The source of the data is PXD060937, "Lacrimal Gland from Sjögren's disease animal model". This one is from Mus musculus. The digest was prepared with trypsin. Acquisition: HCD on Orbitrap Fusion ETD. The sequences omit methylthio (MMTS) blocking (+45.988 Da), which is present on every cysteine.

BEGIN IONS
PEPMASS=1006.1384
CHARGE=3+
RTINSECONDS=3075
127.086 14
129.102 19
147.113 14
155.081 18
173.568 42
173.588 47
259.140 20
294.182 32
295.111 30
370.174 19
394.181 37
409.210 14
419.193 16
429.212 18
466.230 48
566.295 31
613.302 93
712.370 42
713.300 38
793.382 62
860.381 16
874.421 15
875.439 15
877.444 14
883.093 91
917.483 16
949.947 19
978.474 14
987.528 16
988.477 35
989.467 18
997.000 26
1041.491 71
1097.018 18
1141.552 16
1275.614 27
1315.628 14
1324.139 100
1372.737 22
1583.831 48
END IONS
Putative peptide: GPSQPPTAAQPSGPVNMEETRPEGGYFSK
Conf.: 90%
Alternative assignments: -
Modifications: none
Chemical formula: C130H198N36O45S
Share of listed intensity explained: 32%
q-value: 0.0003
Species: Mus musculus
Neutral mass: 3015.393 Da
Order taken from the database: G1-P2, S3-Q4, P6-Q10, P11-E19, T20-P22, E23-S28
Matched peaks: 1324.14 = y25^2 | 1041.49 = y19^2 | 394.18 = y7^2 | 566.30 = int(PPTAAQ) | 1275.61 = y24^2 | 129.10 = y1-H2O | 370.17 = b4 | 155.08 = b2 | 1097.02 = y20-NH3^2 | 1141.55 = y10 | 147.11 = y1 | 1315.63 = y25-NH3^2 | 127.09 = a2